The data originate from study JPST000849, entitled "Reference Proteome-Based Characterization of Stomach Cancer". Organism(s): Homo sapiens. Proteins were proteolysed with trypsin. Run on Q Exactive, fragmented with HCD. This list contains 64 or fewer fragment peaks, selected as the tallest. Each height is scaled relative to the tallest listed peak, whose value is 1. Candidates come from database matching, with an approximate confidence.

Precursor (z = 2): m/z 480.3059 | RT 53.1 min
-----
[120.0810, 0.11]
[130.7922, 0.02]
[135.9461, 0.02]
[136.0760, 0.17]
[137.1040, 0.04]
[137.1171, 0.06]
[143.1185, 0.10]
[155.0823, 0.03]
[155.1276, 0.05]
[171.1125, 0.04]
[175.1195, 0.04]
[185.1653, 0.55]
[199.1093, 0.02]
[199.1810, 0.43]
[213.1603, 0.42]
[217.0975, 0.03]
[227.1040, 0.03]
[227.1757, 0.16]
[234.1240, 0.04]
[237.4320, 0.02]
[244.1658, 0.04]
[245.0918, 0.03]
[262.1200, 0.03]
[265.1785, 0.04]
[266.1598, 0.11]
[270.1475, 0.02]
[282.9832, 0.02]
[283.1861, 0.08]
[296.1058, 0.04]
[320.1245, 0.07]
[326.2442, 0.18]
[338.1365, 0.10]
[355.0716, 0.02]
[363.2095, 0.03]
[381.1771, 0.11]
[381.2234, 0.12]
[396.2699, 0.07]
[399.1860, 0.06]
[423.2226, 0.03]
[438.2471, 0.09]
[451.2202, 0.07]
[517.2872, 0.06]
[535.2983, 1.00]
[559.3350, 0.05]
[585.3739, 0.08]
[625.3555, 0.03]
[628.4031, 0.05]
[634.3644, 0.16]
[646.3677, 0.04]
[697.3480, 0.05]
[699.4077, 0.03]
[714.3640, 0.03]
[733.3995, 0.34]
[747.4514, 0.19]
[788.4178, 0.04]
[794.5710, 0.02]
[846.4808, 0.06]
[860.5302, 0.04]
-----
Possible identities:
1. VLLVPGPEK[+8.0142]	near certain, 99%
Formula: C39[13C]6H78N8[15N]2O12; Theoretical neutral mass: 958.5943 Da; Precursor error: +3.1 ppm; Bonds covered: 7 of 8; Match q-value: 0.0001; Source protein: Synaptic vesicle membrane protein VAT-1 homolog (VAT1, Q99536); Position in protein: 383-391; Precursor neutral mass: 958.597 Da; Stretches of unproven order: P7-E8
Fragment annotation: 155.1276 (y1) | 381.2234 (y3) | 438.2471 (y4) | 535.2983 (y5) | 634.3644 (y6) | 747.4514 (y7) | 860.5302 (y8) | 213.1603 (b2) | 326.2442 (b3) | 137.1171 (y1-18) | 266.1598 (y2-18) | 363.2095 (y3-18) | 517.2872 (y5-18) | 185.1653 (a2) | 155.0823 (internal PG) | 199.1093 (internal PE-28) | 199.1810 (internal LL-28) | 227.1040 (internal PE) | 227.1757 (internal LL) | 381.1771 (internal PGPE)